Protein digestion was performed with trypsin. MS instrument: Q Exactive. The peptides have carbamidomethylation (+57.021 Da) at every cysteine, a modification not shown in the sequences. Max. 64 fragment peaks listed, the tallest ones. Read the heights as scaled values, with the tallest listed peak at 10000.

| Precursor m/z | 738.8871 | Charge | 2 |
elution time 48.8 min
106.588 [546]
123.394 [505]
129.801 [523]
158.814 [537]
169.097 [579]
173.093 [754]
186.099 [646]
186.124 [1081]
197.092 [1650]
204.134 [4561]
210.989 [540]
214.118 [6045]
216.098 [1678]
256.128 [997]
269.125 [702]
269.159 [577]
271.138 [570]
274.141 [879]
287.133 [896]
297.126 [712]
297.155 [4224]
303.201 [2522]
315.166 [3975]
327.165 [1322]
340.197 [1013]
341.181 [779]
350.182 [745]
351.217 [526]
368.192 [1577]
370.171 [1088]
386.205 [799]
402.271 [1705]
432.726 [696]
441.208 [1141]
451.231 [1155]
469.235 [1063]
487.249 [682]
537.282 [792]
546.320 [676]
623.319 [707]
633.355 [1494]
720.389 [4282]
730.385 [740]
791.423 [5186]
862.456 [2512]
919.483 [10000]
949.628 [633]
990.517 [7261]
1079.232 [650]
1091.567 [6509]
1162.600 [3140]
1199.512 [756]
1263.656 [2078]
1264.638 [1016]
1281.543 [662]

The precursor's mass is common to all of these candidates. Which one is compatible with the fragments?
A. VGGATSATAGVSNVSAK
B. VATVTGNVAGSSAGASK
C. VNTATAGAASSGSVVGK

C. Number of matched b and y ions: 4 for A, 1 for B and 17 for C.

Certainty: 99%
Marked peaks: 204.134 = y2 | 303.201 = y3 | 402.271 = y4 | 546.320 = y6 | 633.355 = y7 | 720.389 = y8 | 791.423 = y9 | 862.456 = y10 | 919.483 = y11 | 990.517 = y12 | 1091.567 = y13 | 1162.600 = y14 | 1263.656 = y15 | 214.118 = b2 | 315.166 = b3 | 386.205 = b4 | 487.249 = b5 | 537.282 = y13-H2O²⁺ | 623.319 = y15-H2O²⁺ | 197.092 = b2-NH3 | 297.155 = b3-H2O | 368.192 = b4-H2O | 469.235 = b5-H2O | 186.124 = a2 | 173.093 = internal TA | 216.098 = internal NT | 256.128 = internal TAT-H2O | 269.125 = internal NTA-H2O | 271.138 = internal AGAA | 274.141 = internal TAT | 287.133 = internal NTA